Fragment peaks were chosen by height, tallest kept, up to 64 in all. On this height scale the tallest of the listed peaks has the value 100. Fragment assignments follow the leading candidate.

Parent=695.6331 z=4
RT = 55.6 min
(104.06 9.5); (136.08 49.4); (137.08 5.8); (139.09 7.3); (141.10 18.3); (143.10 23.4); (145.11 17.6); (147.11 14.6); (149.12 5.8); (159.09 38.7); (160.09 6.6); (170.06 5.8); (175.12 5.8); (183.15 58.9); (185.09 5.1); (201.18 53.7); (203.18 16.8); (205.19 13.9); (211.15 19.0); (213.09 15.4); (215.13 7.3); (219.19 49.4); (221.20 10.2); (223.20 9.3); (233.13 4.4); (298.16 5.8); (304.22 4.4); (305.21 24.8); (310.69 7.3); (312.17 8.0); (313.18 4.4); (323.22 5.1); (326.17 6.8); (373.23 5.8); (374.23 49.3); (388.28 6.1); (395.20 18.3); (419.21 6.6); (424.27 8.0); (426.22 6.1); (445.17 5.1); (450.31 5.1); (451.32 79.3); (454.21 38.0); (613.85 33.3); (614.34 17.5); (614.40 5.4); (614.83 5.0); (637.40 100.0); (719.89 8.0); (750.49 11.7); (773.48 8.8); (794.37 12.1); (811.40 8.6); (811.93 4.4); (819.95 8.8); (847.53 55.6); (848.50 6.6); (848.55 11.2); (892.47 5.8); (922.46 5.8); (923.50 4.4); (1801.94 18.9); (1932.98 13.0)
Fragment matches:
- 451.32: y(1) +K[iTRAQ8plex]
- 637.40: y(2) +W
- 750.49: y(3) +I
- 847.53: y(4) +P
- 424.27: y(4)++
- 614.83: y(7)++ +SYM
- 454.21: b(1) +[iTRAQ8plex]-C[Methylthio]
- 794.37: b(5)
- 613.85: b(6)++ +K[iTRAQ8plex]
- 719.89: b(8)++ +PD
- 819.95: b(10)++ +LS
- 1801.94: b(11) +Y
- 1932.98: b(12) +M
- 310.69: y(2)-NH3++
- 892.47: b(11)-H2O++
- 426.22: a(1)
- 183.15: internal PI-CO
- 185.09: internal PS
- 211.15: internal PI
- 213.09: internal PD
- 326.17: internal PDL
- 773.48: internal PSGVK[iTRAQ8plex]
- 104.06: immonium M
- 136.08: immonium Y
- 159.09: immonium W
- 305.21: intact tag
Likeliest peptide: [iTRAQ8plex]-C[Methylthio]PSGVK[iTRAQ8plex]PDLSYMPIWK[iTRAQ8plex]
Confidence: 99%
Modified residues: an iTRAQ 8-plex tag on the N-terminus, methylthio (MMTS) blocking on C1, an iTRAQ 8-plex tag on K6 and an iTRAQ 8-plex tag on K16
Chemical formula: C106[13C]21H203N28[15N]3O31S3
Calculated monoisotopic mass: 2778.5039 Da
Error: -0.2 ppm
Share of listed intensity explained: 58%
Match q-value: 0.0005
From protein: Receptor tyrosine-protein kinase erbB-2 (ERBB2, P04626)
Species: Homo sapiens
Observed mass: 2778.503 Da
Order not fixed by the main ion series: P2-V5, P7-D8

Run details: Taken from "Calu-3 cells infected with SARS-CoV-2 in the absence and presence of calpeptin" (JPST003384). Material from Homo sapiens was analysed. Conditions of this sample: strain: Calu-3; material: cells. Digestion was done with trypsin. The spectra were recorded on TripleTOF 5600.